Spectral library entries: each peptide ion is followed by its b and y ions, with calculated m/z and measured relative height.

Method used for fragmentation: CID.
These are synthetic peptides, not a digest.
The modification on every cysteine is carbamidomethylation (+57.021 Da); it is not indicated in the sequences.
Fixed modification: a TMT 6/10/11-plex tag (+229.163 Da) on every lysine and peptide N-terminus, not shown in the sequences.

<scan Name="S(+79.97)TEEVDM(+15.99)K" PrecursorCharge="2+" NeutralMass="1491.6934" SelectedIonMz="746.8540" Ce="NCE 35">
<peaks>
<peak mz="369.207" intensity="3" ion="y4^2"/>
<peak mz="376.276" intensity="21" ion="y1"/>
<peak mz="397.169" intensity="21" ion="b1"/>
<peak mz="433.728" intensity="2" ion="y5^2"/>
<peak mz="498.216" intensity="2" ion="b2"/>
<peak mz="523.311" intensity="95" ion="y2"/>
<peak mz="548.773" intensity="3" ion="y7^2"/>
<peak mz="627.259" intensity="32" ion="b3"/>
<peak mz="638.338" intensity="25" ion="y3"/>
<peak mz="737.406" intensity="53" ion="y4"/>
<peak mz="756.301" intensity="17" ion="b4"/>
<peak mz="855.370" intensity="26" ion="b5"/>
<peak mz="866.449" intensity="22" ion="y5"/>
<peak mz="970.397" intensity="100" ion="b6"/>
<peak mz="995.492" intensity="9" ion="y6"/>
<peak mz="1096.539" intensity="24" ion="y7"/>
<peak mz="1117.432" intensity="6" ion="b7"/>
</peaks>
</scan>

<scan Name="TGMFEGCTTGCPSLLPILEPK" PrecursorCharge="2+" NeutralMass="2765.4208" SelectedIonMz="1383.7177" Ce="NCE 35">
<peaks>
<peak mz="473.328" intensity="81" ion="y2"/>
<peak mz="519.280" intensity="4" ion="b3"/>
<peak mz="602.371" intensity="14" ion="y3"/>
<peak mz="666.348" intensity="7" ion="b4"/>
<peak mz="715.455" intensity="19" ion="y4"/>
<peak mz="795.391" intensity="20" ion="b5"/>
<peak mz="828.539" intensity="3" ion="y5"/>
<peak mz="852.412" intensity="5" ion="b6"/>
<peak mz="925.592" intensity="92" ion="y6"/>
<peak mz="1012.443" intensity="12" ion="b7"/>
<peak mz="1038.676" intensity="24" ion="y7"/>
<peak mz="1113.491" intensity="13" ion="b8"/>
<peak mz="1151.760" intensity="5" ion="y8"/>
<peak mz="1190.102" intensity="1" ion="y19^2"/>
<peak mz="1214.538" intensity="15" ion="b9"/>
<peak mz="1238.792" intensity="3" ion="y9"/>
<peak mz="1271.560" intensity="10" ion="b10"/>
<peak mz="1335.845" intensity="36" ion="y10"/>
<peak mz="1431.590" intensity="54" ion="b11"/>
<peak mz="1495.876" intensity="2" ion="y11"/>
<peak mz="1528.643" intensity="1" ion="b12"/>
<peak mz="1552.897" intensity="10" ion="y12"/>
<peak mz="1615.675" intensity="9" ion="b13"/>
<peak mz="1653.945" intensity="3" ion="y13"/>
<peak mz="1728.759" intensity="31" ion="b14"/>
<peak mz="1754.992" intensity="3" ion="y14"/>
<peak mz="1841.843" intensity="100" ion="b15"/>
<peak mz="1938.896" intensity="1" ion="b16"/>
<peak mz="1972.044" intensity="9" ion="y16"/>
</peaks>
</scan>

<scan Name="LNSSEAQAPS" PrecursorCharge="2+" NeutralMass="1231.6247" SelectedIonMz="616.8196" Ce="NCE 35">
<peaks>
<peak mz="203.103" intensity="33" ion="y2"/>
<peak mz="274.140" intensity="14" ion="y3"/>
<peak mz="402.198" intensity="1" ion="y4"/>
<peak mz="473.235" intensity="2" ion="y5"/>
<peak mz="602.278" intensity="4" ion="y6"/>
<peak mz="689.310" intensity="1" ion="y7"/>
<peak mz="760.404" intensity="4" ion="b5"/>
<peak mz="831.441" intensity="3" ion="b6"/>
<peak mz="959.500" intensity="24" ion="b7"/>
<peak mz="1030.537" intensity="100" ion="b8"/>
</peaks>
</scan>

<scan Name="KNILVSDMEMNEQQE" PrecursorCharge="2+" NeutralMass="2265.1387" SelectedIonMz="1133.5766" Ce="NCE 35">
<peaks>
<peak mz="404.178" intensity="1" ion="y3"/>
<peak mz="587.428" intensity="14" ion="b1"/>
<peak mz="614.887" intensity="10" ion="b7^2"/>
<peak mz="647.263" intensity="3" ion="y5"/>
<peak mz="680.407" intensity="5" ion="b8^2"/>
<peak mz="701.471" intensity="10" ion="b2"/>
<peak mz="744.928" intensity="16" ion="b9^2"/>
<peak mz="778.304" intensity="2" ion="y6"/>
<peak mz="810.449" intensity="10" ion="b10^2"/>
<peak mz="814.555" intensity="17" ion="b3"/>
<peak mz="867.470" intensity="32" ion="b11^2"/>
<peak mz="907.346" intensity="2" ion="y7"/>
<peak mz="927.639" intensity="30" ion="b4"/>
<peak mz="931.991" intensity="52" ion="b12^2"/>
<peak mz="996.021" intensity="73" ion="b13^2"/>
<peak mz="1026.708" intensity="54" ion="b5"/>
<peak mz="1038.387" intensity="20" ion="y8"/>
<peak mz="1060.050" intensity="100" ion="b14^2"/>
<peak mz="1113.740" intensity="9" ion="b6"/>
<peak mz="1228.767" intensity="51" ion="b7"/>
<peak mz="1240.446" intensity="6" ion="y10"/>
<peak mz="1339.514" intensity="2" ion="y11"/>
<peak mz="1359.807" intensity="10" ion="b8"/>
<peak mz="1452.598" intensity="2" ion="y12"/>
<peak mz="1488.850" intensity="22" ion="b9"/>
<peak mz="1619.890" intensity="14" ion="b10"/>
<peak mz="1679.725" intensity="2" ion="y14"/>
<peak mz="1733.933" intensity="8" ion="b11"/>
<peak mz="1862.976" intensity="12" ion="b12"/>
<peak mz="1991.034" intensity="3" ion="b13"/>
</peaks>
</scan>

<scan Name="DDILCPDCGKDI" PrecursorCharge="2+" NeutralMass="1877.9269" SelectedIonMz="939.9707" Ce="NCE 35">
<peaks>
<peak mz="345.197" intensity="10" ion="b1"/>
<peak mz="460.224" intensity="49" ion="b2"/>
<peak mz="517.263" intensity="3" ion="y7^2"/>
<peak mz="573.308" intensity="28" ion="b3"/>
<peak mz="604.387" intensity="3" ion="y3"/>
<peak mz="661.408" intensity="7" ion="y4"/>
<peak mz="686.392" intensity="35" ion="b4"/>
<peak mz="710.362" intensity="2" ion="y10^2"/>
<peak mz="767.876" intensity="3" ion="y11^2"/>
<peak mz="816.910" intensity="22" ion="b10^2"/>
<peak mz="821.439" intensity="52" ion="y5"/>
<peak mz="846.423" intensity="37" ion="b5"/>
<peak mz="874.423" intensity="100" ion="b11^2"/>
<peak mz="1033.519" intensity="62" ion="y7"/>
<peak mz="1058.503" intensity="44" ion="b7"/>
<peak mz="1193.549" intensity="23" ion="y8"/>
<peak mz="1218.533" intensity="3" ion="b8"/>
<peak mz="1275.555" intensity="2" ion="b9"/>
<peak mz="1306.633" intensity="15" ion="y9"/>
<peak mz="1419.717" intensity="17" ion="y10"/>
<peak mz="1534.744" intensity="8" ion="y11"/>
<peak mz="1632.813" intensity="1" ion="b10"/>
</peaks>
</scan>

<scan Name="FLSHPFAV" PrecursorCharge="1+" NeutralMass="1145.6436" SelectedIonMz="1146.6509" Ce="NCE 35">
<peaks>
<peak mz="377.239" intensity="11" ion="b1"/>
<peak mz="433.245" intensity="4" ion="y4"/>
<peak mz="490.323" intensity="21" ion="b2"/>
<peak mz="570.303" intensity="3" ion="y5"/>
<peak mz="577.355" intensity="33" ion="b3"/>
<peak mz="657.336" intensity="3" ion="y6"/>
<peak mz="714.414" intensity="100" ion="b4"/>
<peak mz="770.420" intensity="6" ion="y7"/>
<peak mz="811.466" intensity="3" ion="b5"/>
<peak mz="958.535" intensity="27" ion="b6"/>
<peak mz="1029.572" intensity="62" ion="b7"/>
</peaks>
</scan>

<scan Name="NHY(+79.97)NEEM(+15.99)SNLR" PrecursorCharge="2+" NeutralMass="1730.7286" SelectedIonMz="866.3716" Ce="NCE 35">
<peaks>
<peak mz="288.203" intensity="5" ion="y2"/>
<peak mz="318.660" intensity="4" ion="y5^2"/>
<peak mz="344.213" intensity="35" ion="b1"/>
<peak mz="383.182" intensity="2" ion="y6^2"/>
<peak mz="402.246" intensity="15" ion="y3"/>
<peak mz="481.272" intensity="20" ion="b2"/>
<peak mz="484.197" intensity="2" ion="b5^2"/>
<peak mz="489.278" intensity="35" ion="y4"/>
<peak mz="504.724" intensity="1" ion="y8^2"/>
<peak mz="548.719" intensity="2" ion="b6^2"/>
<peak mz="622.236" intensity="7" ion="b7^2"/>
<peak mz="626.239" intensity="5" ion="y9^2"/>
<peak mz="636.313" intensity="35" ion="y5"/>
<peak mz="665.752" intensity="12" ion="b8^2"/>
<peak mz="694.769" intensity="13" ion="y10^2"/>
<peak mz="722.774" intensity="19" ion="b9^2"/>
<peak mz="724.302" intensity="38" ion="b3"/>
<peak mz="765.356" intensity="100" ion="y6"/>
<peak mz="779.316" intensity="51" ion="b10^2"/>
<peak mz="838.345" intensity="35" ion="b4"/>
<peak mz="894.399" intensity="15" ion="y7"/>
<peak mz="967.387" intensity="47" ion="b5"/>
<peak mz="1008.441" intensity="21" ion="y8"/>
<peak mz="1096.430" intensity="66" ion="b6"/>
<peak mz="1243.465" intensity="22" ion="b7"/>
<peak mz="1251.471" intensity="8" ion="y9"/>
<peak mz="1330.497" intensity="3" ion="b8"/>
<peak mz="1388.530" intensity="30" ion="y10"/>
<peak mz="1444.540" intensity="9" ion="b9"/>
<peak mz="1557.624" intensity="19" ion="b10"/>
</peaks>
</scan>

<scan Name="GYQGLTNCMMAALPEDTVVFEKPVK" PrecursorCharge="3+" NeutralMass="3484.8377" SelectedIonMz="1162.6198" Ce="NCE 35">
<peaks>
<peak mz="376.276" intensity="25" ion="y1"/>
<peak mz="450.255" intensity="6" ion="b2"/>
<peak mz="465.331" intensity="14" ion="y4^2"/>
<peak mz="475.344" intensity="1" ion="y2"/>
<peak mz="529.852" intensity="2" ion="y5^2"/>
<peak mz="572.397" intensity="31" ion="y3"/>
<peak mz="578.314" intensity="15" ion="b3"/>
<peak mz="603.387" intensity="4" ion="y6^2"/>
<peak mz="635.335" intensity="12" ion="b4"/>
<peak mz="652.921" intensity="20" ion="y7^2"/>
<peak mz="702.455" intensity="8" ion="y8^2"/>
<peak mz="748.419" intensity="48" ion="b5"/>
<peak mz="752.979" intensity="28" ion="y9^2"/>
<peak mz="810.492" intensity="5" ion="y10^2"/>
<peak mz="849.467" intensity="20" ion="b6"/>
<peak mz="923.540" intensity="100" ion="y12^2"/>
<peak mz="929.655" intensity="24" ion="y4"/>
<peak mz="963.510" intensity="15" ion="b7"/>
<peak mz="980.082" intensity="31" ion="y13^2"/>
<peak mz="1015.601" intensity="21" ion="y14^2"/>
<peak mz="1051.119" intensity="7" ion="y15^2"/>
<peak mz="1058.697" intensity="28" ion="y5"/>
<peak mz="1116.639" intensity="23" ion="y16^2"/>
<peak mz="1123.540" intensity="1" ion="b8"/>
<peak mz="1205.766" intensity="29" ion="y6"/>
<peak mz="1254.581" intensity="15" ion="b9"/>
<peak mz="1262.175" intensity="4" ion="y18^2"/>
<peak mz="1304.834" intensity="42" ion="y7"/>
<peak mz="1369.720" intensity="7" ion="y20^2"/>
<peak mz="1385.621" intensity="21" ion="b10"/>
<peak mz="1403.903" intensity="6" ion="y8"/>
<peak mz="1426.262" intensity="4" ion="y21^2"/>
<peak mz="1454.773" intensity="3" ion="y22^2"/>
<peak mz="1456.658" intensity="25" ion="b11"/>
<peak mz="1457.731" intensity="60" ion="b22^2"/>
<peak mz="1504.950" intensity="8" ion="y9"/>
<peak mz="1506.258" intensity="8" ion="b23^2"/>
<peak mz="1518.802" intensity="2" ion="y23^2"/>
<peak mz="1527.696" intensity="34" ion="b12"/>
<peak mz="1555.792" intensity="9" ion="b24^2"/>
<peak mz="1619.977" intensity="10" ion="y10"/>
<peak mz="1640.780" intensity="64" ion="b13"/>
<peak mz="1737.832" intensity="2" ion="b14"/>
<peak mz="1749.020" intensity="5" ion="y11"/>
<peak mz="1846.073" intensity="48" ion="y12"/>
<peak mz="1866.875" intensity="6" ion="b15"/>
<peak mz="1959.157" intensity="4" ion="y13"/>
<peak mz="1981.902" intensity="8" ion="b16"/>
</peaks>
</scan>